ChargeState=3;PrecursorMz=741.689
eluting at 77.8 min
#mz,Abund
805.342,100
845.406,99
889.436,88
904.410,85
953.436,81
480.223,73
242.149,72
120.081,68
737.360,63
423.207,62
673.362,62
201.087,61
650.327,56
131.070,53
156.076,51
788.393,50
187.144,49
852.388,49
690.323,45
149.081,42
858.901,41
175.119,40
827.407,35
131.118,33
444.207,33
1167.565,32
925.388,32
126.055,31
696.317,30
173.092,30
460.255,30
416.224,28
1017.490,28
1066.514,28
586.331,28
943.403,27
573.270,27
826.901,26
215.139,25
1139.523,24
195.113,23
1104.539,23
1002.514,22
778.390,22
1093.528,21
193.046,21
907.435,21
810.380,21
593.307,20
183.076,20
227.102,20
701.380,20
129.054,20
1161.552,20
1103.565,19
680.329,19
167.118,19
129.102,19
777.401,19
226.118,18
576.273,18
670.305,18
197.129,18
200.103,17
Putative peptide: IQSDPEN[+0.9840]GTITITDSGIGM[+15.9949]TR
Est. probability: 80%
Also possible: other (20%)
Observed mass: 2222.045 Da
Matched peaks: {"175.119": "y1", "480.223": "y4", "593.307": "y5", "650.327": "y6", "737.360": "y7", "852.388": "y8", "953.436": "y9", "1066.514": "y10", "1167.565": "y11", "242.149": "b2", "444.207": "b4", "670.305": "b6", "943.403": "b9", "416.224": "y4-CH4SO", "586.331": "y6-CH4SO", "673.362": "y7-CH4SO", "788.393": "y8-CH4SO", "889.436": "y9-CH4SO", "1002.514": "y10-CH4SO", "1103.565": "y11-CH4SO", "925.388": "b9-H2O", "1139.523": "b11-H2O"}

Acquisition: Sampled organism(s): Marchantia polymorpha. The digestion used trypsin. Mass spectrometer Orbitrap Exploris 480, fragmentation HCD.